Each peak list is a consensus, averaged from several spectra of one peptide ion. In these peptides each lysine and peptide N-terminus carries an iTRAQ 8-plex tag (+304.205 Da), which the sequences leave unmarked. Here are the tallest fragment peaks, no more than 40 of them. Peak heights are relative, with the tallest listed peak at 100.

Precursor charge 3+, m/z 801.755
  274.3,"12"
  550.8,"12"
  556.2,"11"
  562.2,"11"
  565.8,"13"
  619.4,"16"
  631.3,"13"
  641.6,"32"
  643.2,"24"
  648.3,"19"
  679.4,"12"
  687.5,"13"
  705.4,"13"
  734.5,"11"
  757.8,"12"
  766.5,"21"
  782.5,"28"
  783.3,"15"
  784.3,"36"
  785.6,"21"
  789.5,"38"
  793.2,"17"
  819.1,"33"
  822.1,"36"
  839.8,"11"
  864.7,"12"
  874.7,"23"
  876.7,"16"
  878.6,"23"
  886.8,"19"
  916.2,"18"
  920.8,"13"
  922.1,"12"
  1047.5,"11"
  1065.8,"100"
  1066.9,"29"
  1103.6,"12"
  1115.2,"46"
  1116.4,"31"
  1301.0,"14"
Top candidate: VAVDGQPESIVQDIENMVR (confidence 90%)
Monoisotopic mass: 2402.2418 Da; Share of listed intensity explained: 35%; Bond coverage: 7 of 18; Residues the ladder does not order: V1-Q6, P7-I10, V11-Q12, E15-M17
Labelled peaks: y2 = 274.3, y5 = 648.3, b13^2+ = 822.1, b6 = 874.7, y7 = 876.7, b14^2+ = 878.6, b17^2+ = 1065.8, y9 = 1103.6, b18^2+ = 1115.2, b10 = 1301.0

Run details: Source species: Arabidopsis thaliana. Acquired with CID fragmentation. Fragment m/z values are accurate only to about 0.5.